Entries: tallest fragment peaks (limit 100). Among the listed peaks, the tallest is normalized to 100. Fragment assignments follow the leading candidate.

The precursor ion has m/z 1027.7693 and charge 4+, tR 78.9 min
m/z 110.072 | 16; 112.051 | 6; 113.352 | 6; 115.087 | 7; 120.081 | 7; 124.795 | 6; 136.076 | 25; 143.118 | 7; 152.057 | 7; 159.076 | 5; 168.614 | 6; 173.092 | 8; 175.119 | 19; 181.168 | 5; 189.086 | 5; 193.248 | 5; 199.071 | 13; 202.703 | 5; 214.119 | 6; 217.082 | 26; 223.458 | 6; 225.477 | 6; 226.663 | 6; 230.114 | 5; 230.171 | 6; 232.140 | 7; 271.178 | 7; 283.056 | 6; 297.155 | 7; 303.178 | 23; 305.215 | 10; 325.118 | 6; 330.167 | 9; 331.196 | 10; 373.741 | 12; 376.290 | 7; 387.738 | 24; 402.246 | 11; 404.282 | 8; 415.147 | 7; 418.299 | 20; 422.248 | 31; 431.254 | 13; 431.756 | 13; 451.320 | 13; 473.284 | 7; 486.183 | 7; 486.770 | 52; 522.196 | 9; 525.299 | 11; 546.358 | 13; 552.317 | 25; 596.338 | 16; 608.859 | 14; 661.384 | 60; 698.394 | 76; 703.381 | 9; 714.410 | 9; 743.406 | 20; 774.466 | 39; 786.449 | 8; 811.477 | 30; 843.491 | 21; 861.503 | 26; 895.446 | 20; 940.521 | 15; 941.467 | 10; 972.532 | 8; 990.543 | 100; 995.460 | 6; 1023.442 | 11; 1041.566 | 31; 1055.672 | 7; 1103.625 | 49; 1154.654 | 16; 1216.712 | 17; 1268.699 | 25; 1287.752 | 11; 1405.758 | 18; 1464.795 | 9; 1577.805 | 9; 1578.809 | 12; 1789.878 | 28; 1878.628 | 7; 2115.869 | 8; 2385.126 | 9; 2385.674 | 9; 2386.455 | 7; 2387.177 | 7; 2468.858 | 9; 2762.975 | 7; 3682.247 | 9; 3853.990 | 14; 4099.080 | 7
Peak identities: 175.119: y1 +R, 232.140: y2 +G, 303.178: y3 +A, 402.246: y4 +V, 473.284: y5 +A, 698.394: y7 +PQ, 811.477: y8 +L, 940.521: y9 +E, 1041.566: y10 +T, 1154.654: y11 +I, 1268.699: y12 +N, 1405.758: y13 +H, 703.381: y13^2, 1577.805: y15 +GD, 1789.878: y17 +PD, 895.446: y17^2, 418.299: b1 +(tmtpro)-L, 546.358: b2 +Q, 661.384: b3 +D, 774.466: b4 +I, 861.503: b5 +S, 990.543: b6 +E, 1103.625: b7 +L, 1216.712: b8 +L, 1287.752: b9 +A, 843.491: b5-H2O, 972.532: b6-H2O, 159.076: TG internal, 173.092: AT internal, 189.086: SE-CO internal, 199.071: SE-H2O internal, 217.082: SE internal, 230.114: ATG internal, 297.155: PQA internal, 330.167: ISE internal, 522.196: PDGDH internal, 110.072: immonium H, 305.215: cleaved tag, 1578.809: y15 iso1
Plausible peptides:
* (tmtpro)-LQDISELLATGAGLSESEAEPDGDHNITELPQAVAGR: 0.99
Chemical formula: C168[13C]7H284N46[15N]2O65; Theoretical neutral mass: 4107.0569 Da; Precursor mass error: -2.1 ppm; Explained intensity: 59%; Protein: Suppressor of SWI4 1 homolog (PPAN, Q9NQ55); Organism: Homo sapiens; Neutral mass: 4107.048 Da

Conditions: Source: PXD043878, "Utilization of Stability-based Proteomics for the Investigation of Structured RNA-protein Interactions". Material from Homo sapiens was analysed. Proteins were cut into peptides with trypsin. Note that the data were acquired on Orbitrap Exploris 480 with HCD fragmentation.